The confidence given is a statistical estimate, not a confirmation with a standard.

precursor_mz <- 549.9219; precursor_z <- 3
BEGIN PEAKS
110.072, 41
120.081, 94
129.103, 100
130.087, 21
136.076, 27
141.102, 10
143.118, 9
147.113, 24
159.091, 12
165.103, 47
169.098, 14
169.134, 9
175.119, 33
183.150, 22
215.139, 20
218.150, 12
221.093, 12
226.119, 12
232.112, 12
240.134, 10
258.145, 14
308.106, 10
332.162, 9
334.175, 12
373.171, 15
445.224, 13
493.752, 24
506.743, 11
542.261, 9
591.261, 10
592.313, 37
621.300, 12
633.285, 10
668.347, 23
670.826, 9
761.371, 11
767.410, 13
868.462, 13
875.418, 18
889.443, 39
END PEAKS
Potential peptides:
#1 FC(cam)VSAAHNKDDLDR, secure
Precursor error: -2.0 ppm
Cleavages seen: 8 of 13
Protein's organism: Neurospora crassa
Matched peaks:
BEGIN PEAKS
110.072, 41 (imm. H)
120.081, 94 (imm. F)
129.103, 100 (?)
130.087, 21 (?)
136.076, 27 (?)
141.102, 10 (?)
143.118, 9 (?)
147.113, 24 (?)
159.091, 12 (?)
165.103, 47 (?)
169.098, 14 (?)
169.134, 9 (?)
175.119, 33 (y1+)
183.150, 22 (?)
215.139, 20 (?)
218.150, 12 (?)
221.093, 12 (?)
226.119, 12 (?)
232.112, 12 (?)
240.134, 10 (int. VSA-H2O)
258.145, 14 (int. VSA)
308.106, 10 (b2+)
332.162, 9 (?)
334.175, 12 (?)
373.171, 15 (?)
445.224, 13 (?)
493.752, 24 (?)
506.743, 11 (y8++)
542.261, 9 (y9++)
591.261, 10 (?)
592.313, 37 (?)
621.300, 12 (y11++)
633.285, 10 (y5+)
668.347, 23 (?)
670.826, 9 (y12++)
761.371, 11 (y6+)
767.410, 13 (?)
868.462, 13 (?)
875.418, 18 (y7+)
889.443, 39 (?)
END PEAKS

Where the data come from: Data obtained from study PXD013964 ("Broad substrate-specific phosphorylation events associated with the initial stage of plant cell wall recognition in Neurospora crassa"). Origin (species): Neurospora crassa. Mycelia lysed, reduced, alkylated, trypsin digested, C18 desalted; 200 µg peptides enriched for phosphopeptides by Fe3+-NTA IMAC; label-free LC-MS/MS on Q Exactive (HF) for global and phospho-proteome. Recorded for this sample: strain: FGSC 2489; genotype: wild type; medium: Vogel's salts, pre-grown on 2% sucrose; treatment: D-galacturonic acid + L-rhamnose; dose: 1 mM each; time: 2 minute. The digesting enzyme was trypsin.